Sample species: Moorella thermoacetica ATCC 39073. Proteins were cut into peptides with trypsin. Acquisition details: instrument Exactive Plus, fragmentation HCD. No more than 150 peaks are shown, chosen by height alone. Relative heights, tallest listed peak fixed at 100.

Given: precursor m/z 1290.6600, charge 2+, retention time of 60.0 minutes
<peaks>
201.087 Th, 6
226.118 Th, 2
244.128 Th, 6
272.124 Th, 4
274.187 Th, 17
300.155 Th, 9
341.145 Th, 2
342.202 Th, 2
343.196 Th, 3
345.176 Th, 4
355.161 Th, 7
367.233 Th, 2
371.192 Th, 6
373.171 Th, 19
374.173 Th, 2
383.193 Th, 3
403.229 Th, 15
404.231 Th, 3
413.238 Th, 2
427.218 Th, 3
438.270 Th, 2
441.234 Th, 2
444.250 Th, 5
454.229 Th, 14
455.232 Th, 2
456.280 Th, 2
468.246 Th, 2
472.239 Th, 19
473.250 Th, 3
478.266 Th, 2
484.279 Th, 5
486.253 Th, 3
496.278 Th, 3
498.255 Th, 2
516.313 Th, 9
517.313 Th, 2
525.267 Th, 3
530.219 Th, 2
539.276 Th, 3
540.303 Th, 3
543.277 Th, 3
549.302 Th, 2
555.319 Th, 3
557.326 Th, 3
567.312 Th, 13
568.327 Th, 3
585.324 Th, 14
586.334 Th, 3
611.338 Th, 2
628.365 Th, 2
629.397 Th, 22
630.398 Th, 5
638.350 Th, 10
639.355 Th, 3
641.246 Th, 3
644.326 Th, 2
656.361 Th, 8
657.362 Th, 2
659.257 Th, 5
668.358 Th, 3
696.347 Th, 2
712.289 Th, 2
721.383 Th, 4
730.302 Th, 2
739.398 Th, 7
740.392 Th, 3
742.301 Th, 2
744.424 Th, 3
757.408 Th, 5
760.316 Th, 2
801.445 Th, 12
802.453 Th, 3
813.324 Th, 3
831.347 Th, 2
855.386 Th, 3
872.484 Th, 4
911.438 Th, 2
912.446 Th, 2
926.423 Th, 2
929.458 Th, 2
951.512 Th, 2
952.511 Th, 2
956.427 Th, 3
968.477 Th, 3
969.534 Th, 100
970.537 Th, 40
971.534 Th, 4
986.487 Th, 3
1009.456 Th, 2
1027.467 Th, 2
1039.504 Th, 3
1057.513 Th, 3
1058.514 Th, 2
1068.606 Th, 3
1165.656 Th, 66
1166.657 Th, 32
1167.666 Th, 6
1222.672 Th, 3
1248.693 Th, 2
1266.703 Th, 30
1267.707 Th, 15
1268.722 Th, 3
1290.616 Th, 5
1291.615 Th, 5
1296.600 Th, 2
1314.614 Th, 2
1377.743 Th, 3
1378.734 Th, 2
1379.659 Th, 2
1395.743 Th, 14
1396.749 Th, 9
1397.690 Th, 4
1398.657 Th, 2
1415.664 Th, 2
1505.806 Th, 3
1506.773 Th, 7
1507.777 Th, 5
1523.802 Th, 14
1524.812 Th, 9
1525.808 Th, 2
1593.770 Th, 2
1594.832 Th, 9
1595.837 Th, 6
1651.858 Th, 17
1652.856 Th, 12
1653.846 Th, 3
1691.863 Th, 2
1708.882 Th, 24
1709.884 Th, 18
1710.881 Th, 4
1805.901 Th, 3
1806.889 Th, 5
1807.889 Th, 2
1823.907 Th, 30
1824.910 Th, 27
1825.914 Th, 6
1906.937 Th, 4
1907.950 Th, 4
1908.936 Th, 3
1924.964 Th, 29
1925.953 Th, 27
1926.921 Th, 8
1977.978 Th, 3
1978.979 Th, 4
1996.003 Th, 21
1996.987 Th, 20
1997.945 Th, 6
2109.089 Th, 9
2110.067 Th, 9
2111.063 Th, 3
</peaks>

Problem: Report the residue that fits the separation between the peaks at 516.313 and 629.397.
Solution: Taking the difference yields 113.084, in agreement with leucine or isoleucine (L/I), residue mass 113.084.

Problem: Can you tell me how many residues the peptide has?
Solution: 26 residues in total.

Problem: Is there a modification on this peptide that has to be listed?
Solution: No, there is none to report.

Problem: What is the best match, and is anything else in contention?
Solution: {"TAAEVLATDGGAQETPVPAGDIIEVR": 0.99}

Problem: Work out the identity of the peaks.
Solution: y9 = 969.534; y11 = 1165.656; y9 M+1 = 970.537; y11 M+1 = 1166.657; y18 = 1823.907; y12 = 1266.703; y19 = 1924.964; y18 M+1 = 1824.910; y19 M+1 = 1925.953; y17 = 1708.882; y5 = 629.397; y20 = 1996.003; b5 = 472.239; b4 = 373.171; y17 M+1 = 1709.884; y2 = 274.187; y16 = 1651.858; y3 = 403.229; y12 M+1 = 1267.707; y14 = 1523.802; y13 = 1395.743; b5-H2O = 454.229; b6 = 585.324; b6-H2O = 567.312; y7 = 801.445; y16 M+1 = 1652.856; b7-H2O = 638.350; y14 M+1 = 1524.812; AEV internal = 300.155; y13 M+1 = 1396.749; y15 = 1594.832; y21 = 2109.089; y4 = 516.313; b7 = 656.361; b8-H2O = 739.398; b4-H2O = 355.161; y14-NH3 = 1506.773; y15 M+1 = 1595.837; y18 M+2 = 1825.914; b3 = 244.128; AE internal = 201.087; AAEV internal = 371.192; y11 M+2 = 1167.666; y5 M+1 = 630.398; y18-NH3 = 1806.889; y14-NH3 M+1 = 1507.777; b8 = 757.408; y17 M+2 = 1710.881; y9 M+2 = 971.534; y19-H2O M+1 = 1907.950; y20-H2O M+1 = 1978.979; AAE internal = 272.124; a4 = 345.176; y8 = 872.484; y19-H2O = 1906.937; y7 M+1 = 802.453; y20-H2O = 1977.978; y13-H2O = 1377.743; b12 = 1057.513; ETPV internal = 427.218; a6 = 557.326; b12-H2O = 1039.504; y10 = 1068.606; y18-H2O = 1805.901; y6 = 744.424; b7-H2O M+1 = 639.355; y14-H2O = 1505.806; y16 M+2 = 1653.846; y3 M+1 = 404.231; b4 M+1 = 374.173; b10-H2O = 911.438; AEVL internal = 413.238; b7 M+1 = 657.362; b10 = 929.458; y9-NH3 = 952.511; b14-H2O = 1296.600; y17-NH3 = 1691.863; y18-NH3 M+1 = 1807.889; b17-H2O = 1593.770; a7 = 628.365; b14 = 1314.614; y4 M+1 = 517.313; b15 = 1415.664; b3-H2O = 226.118; y14 M+2 = 1525.808; b5-H2O M+1 = 455.232; PAGD internal = 341.145; b12 M+1 = 1058.514; y13-H2O M+1 = 1378.734; EVL internal = 342.202; b10-H2O M+1 = 912.446; y12-H2O = 1248.693

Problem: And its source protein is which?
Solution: Acetyl-CoA carboxylase, biotin carboxyl carrier protein (Moth_1525, Q2RIA5), residues 544 to 569 (not unique: other genes encoding it, 1).

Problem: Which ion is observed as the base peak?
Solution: Assignment for m/z 969.534: y9, i.e. the last 9 residues (PAGDIIEVR), charge 1+.

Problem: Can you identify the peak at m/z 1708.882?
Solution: m/z: 1708.882 | Ion: y17 | Description: the last 17 residues (GGAQETPVPAGDIIEVR), charge 1+

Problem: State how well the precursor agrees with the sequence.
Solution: m/z (calc) = 1290.6612; error = -0.9 ppm.